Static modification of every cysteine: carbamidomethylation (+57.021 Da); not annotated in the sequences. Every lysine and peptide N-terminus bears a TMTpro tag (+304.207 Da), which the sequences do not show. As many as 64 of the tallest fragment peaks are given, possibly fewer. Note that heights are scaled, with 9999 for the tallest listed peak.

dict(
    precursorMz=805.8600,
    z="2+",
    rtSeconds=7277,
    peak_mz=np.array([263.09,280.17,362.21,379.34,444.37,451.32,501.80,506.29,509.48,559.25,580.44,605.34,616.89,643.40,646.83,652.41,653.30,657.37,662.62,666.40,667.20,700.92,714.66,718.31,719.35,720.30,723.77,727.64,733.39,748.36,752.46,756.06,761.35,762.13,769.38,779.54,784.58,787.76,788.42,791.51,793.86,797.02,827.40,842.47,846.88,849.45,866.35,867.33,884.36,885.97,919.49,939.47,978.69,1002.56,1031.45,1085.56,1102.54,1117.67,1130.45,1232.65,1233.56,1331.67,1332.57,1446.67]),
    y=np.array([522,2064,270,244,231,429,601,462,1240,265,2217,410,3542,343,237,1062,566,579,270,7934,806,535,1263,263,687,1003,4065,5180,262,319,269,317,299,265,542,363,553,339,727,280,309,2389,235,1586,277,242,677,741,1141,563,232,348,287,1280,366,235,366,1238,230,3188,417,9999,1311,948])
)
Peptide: GFAFDCDDVNF
Match confidence: 0.99
Other candidates: none in contention
Elemental formula: C66[13C]7H100N14[15N]2O23S; Calculated monoisotopic mass: 1609.7043 Da; Intensity explained: 52%; From protein: Sodium/potassium-transporting ATPase subunit alpha-3 (Atp1a3, Q6PIC6); Protein positions: 558-568; Species: Mus musculus; Residues whose order the peaks leave open: G1-F2, N10-F11
Matched peaks: y2 +NF (280.17), y3 +V (379.34), y6 +CDD (769.38), y7 +D (884.36), y8 +F (1031.45), y9 +A (1102.54), b2 +GF (509.48), b3 +A (580.44), b4 +F (727.64), b5 +D (842.47), b6 +C (1002.56), b7 +D (1117.67), b8 +D (1232.65), b9 +V (1331.67), y2-17 (263.09), y7-18 (866.35), y7-17 (867.33), y9-17 (1085.56), precursor-18^2 (797.02), b8 13C (1233.56), b9 13C (1332.57)

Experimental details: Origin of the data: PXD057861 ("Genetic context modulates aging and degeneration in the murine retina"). Sample: Mus musculus. The sample: material: retina; mixed conditions: nine mouse strains at 4, 12 and 18 months, both sexes, plus pooled carrier channel. The digestion used trypsin. Fragmentation was carried out by CID, with Orbitrap Eclipse as the instrument. Fragment masses are of low resolution, good to about 0.5 m/z.